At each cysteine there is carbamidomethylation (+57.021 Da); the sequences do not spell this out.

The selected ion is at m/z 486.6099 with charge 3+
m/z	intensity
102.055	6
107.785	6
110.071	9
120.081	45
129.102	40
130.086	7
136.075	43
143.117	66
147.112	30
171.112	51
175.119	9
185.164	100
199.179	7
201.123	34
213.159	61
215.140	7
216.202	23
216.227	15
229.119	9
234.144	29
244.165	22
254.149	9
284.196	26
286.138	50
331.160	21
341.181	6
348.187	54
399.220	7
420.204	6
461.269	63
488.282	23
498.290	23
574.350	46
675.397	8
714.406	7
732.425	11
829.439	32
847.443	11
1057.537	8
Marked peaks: y1 (147.112), y2 (234.144), y3 (348.187), y4 (461.269), y5 (574.350), y6 (675.397), y7 (732.425), y8 (847.443), b2 (213.159), b3 (284.196), b5 (498.290), y1-H2O (129.102), y1-NH3 (130.086), y3-NH3 (331.160), y7-H2O (714.406), y8-H2O (829.439), a2 (185.164), internal VA-CO (143.117), internal VA (171.112), internal DI-CO (201.123), internal TL (215.140), internal DI (229.119), internal AVD (286.138), internal AVDI (399.220)
Rank 1: LVAVDIDGTLLNSK
Confidence: firm, 99%
Elemental formula: C64H112N16O22
Calculated mass: 1456.8137 Da
Intensity explained: 77%
Bonds covered: 11 of 13
Taxon: Streptococcus mutans
Observed mass: 1456.808 Da
Order taken from the database: L1-V2, V4-D5

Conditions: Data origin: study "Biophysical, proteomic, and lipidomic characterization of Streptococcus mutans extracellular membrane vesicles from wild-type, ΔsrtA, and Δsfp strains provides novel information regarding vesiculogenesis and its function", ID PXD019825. The sample was obtained from Streptococcus mutans serotype C. Experimental condition: material: cytoplasmic membrane; medium: Terleckyj defined medium; genotype: srtA deletion. The sample was digested using trypsin. Instrument: Q Exactive HF.